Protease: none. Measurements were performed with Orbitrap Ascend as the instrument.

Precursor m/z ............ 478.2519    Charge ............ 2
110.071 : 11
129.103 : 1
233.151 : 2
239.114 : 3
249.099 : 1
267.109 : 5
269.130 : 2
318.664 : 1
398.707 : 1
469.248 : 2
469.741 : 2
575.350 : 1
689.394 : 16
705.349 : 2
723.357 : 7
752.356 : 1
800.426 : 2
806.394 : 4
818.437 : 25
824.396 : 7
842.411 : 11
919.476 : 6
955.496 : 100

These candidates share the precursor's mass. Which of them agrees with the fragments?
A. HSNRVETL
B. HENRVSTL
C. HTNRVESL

B fits best. b and y ion matches: 4 for A, 9 for B and 3 for C.

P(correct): 99%
Ions assigned:
m/z 110.071: imm H
m/z 233.151: y2+
m/z 239.114: a2+
m/z 249.099: b2-H2O+
m/z 267.109: b2+
m/z 269.130: b4++
m/z 318.664: b5++
m/z 469.248: parent-H2O++
m/z 469.741: parent-NH3++
m/z 575.350: y5+
m/z 689.394: y6+
m/z 705.349: b6-H2O+
m/z 723.357: b6+
m/z 800.426: y7-H2O+
m/z 806.394: b7-H2O+
m/z 818.437: y7+
m/z 824.396: b7+
m/z 955.496: parent+